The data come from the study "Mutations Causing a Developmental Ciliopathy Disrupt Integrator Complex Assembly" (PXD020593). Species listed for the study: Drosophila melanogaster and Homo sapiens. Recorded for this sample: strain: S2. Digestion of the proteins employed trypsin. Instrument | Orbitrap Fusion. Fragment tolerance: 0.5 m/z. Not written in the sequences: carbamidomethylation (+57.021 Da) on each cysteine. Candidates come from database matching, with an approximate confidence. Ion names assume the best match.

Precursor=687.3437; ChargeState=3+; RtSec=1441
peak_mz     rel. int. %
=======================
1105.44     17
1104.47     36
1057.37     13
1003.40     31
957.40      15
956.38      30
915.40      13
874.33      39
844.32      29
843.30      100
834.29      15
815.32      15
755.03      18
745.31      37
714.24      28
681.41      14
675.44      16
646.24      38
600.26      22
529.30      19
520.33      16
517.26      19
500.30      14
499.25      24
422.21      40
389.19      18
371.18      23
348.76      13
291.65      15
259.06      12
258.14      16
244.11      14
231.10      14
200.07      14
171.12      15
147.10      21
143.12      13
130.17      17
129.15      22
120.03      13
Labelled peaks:
147.10 → y1
389.19 → y3
517.26 → y4
646.24 → y5
745.31 → y6
874.33 → y7
1003.40 → y8
1104.47 → y9
371.18 → b3
600.26 → b5
714.24 → b6
843.30 → b7
422.21 → b7++
956.38 → b8
1057.37 → b9
529.30 → b9++
258.14 → y2-H2O
520.33 → b9-H2O++
815.32 → a7
499.25 → b4 or y4-H2O
681.41 → precursor-H2O+++
844.32 → b7 13C
1105.44 → y9 13C
Possible identities:
* RVDQTNELTEEVEQLEK	high, 99%
Modifications: none
Calculated mass: 2059.0069 Da
Share of listed intensity explained: 72%
Bond coverage: 12 of 16